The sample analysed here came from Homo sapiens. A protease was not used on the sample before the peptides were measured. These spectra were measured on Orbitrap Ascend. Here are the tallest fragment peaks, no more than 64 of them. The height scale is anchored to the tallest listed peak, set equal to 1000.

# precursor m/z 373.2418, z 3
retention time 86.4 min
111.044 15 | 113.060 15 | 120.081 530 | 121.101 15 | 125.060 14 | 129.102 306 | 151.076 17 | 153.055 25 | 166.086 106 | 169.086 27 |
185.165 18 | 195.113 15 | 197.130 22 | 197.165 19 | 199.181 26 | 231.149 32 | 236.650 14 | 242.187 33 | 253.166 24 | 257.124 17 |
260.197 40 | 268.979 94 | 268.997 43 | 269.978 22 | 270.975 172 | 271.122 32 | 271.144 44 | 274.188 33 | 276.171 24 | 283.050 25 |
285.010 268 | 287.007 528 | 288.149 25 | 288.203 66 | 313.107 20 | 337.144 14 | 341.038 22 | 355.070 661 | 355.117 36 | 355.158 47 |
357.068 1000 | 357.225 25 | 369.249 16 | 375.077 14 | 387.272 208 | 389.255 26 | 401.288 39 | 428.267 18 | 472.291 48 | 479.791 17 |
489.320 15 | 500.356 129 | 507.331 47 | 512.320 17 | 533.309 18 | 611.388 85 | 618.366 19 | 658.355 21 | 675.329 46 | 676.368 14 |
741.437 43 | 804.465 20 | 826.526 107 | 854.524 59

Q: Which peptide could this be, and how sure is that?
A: KLFTQILRV
Reliability: 99%

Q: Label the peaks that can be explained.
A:
120.081 → F immonium
387.272 → y3
500.356 → y4
826.526 → b7-H2O
611.388 → y5-NH3
472.291 → b4-H2O
274.188 → y2
242.187 → b2
389.255 → b3
357.225 → b6-H2O++
618.366 → b5
236.650 → b4-H2O++

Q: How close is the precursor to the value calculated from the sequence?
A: Calc. m/z 373.2412, error +1.5 ppm.

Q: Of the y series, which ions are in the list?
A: y2, y3 and y4.

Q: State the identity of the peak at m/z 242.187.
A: The ion observed at m/z 242.187 is b2. It represents the first 2 residues (KL), charge 1+.

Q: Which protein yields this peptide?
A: Ras-related protein R-Ras (RRAS, P10301), residues 121 to 129.